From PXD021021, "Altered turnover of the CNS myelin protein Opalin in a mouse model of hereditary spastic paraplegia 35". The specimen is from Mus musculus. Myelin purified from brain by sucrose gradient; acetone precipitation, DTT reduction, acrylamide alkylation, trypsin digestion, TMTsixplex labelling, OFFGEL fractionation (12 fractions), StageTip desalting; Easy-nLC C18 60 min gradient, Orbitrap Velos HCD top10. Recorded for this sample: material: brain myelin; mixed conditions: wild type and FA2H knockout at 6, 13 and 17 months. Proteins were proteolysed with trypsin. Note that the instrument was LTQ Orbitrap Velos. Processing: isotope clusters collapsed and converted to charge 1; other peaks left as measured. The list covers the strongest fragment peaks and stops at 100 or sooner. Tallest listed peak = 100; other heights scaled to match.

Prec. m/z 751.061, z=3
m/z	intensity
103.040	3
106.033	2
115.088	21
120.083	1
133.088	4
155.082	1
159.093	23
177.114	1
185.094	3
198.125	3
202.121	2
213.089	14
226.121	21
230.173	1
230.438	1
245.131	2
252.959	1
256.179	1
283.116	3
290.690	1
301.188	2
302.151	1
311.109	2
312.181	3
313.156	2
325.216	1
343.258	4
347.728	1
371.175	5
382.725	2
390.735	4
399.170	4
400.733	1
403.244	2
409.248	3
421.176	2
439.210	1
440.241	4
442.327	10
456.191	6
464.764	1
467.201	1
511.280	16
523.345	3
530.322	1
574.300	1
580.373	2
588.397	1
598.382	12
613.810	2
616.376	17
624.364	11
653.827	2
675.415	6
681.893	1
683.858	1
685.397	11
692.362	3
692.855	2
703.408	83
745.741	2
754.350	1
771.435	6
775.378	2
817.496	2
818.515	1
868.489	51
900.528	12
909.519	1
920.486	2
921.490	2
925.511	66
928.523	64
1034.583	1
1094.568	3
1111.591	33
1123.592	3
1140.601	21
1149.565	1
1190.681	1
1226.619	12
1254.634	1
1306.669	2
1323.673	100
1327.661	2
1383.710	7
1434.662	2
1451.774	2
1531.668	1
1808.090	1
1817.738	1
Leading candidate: [+229.1629]-LVC[+71.0371]SPQPDWGPFLAQHR, probability 99%
PTMs: a TMT 6/10/11-plex tag on the N-terminus and propionamide on C3
Formula: C100[13C]4H156N27[15N]O26S
Bonds covered: 14 of 16
Source protein: Sodium- and chloride-dependent glycine transporter 2 (Slc6a5, Q761V0)
Location: 752-768
Taxon: Mus musculus
Precursor neutral mass: 2250.161 Da
Stretches of unproven order: P5-Q6, H16-R17
Interpreted peaks: 1323.67 is y11, 703.41 is b4, 925.51 is y8, 928.52 is b6, 868.49 is y7, 1111.59 is y9, 159.09 is imm W, 1140.60 is b8, 226.12 is int. PQ, 616.38 is b3, 511.28 is y4, 213.09 is int. PD, 900.53 is a6, 1226.62 is y10, 624.36 is y5, 685.40 is b4-H2O, 442.33 is b2, 1383.71 is b10, 771.44 is y6, 456.19 is int. PDWG, 675.42 is a4, 440.24 is y3, 399.17 is int. PDW, 343.26 is b1, 312.18 is y2, 185.09 is int. SP, 198.13 is int. PQ-CO, 1094.57 is y9-NH3, 653.83 is y11-NH3++, 245.13 is int. PF, 613.81 is y10++, 313.16 is int. SPQ, 302.15 is int. GPF, 230.17 is intact tag, 120.08 is imm F, 155.08 is int. GP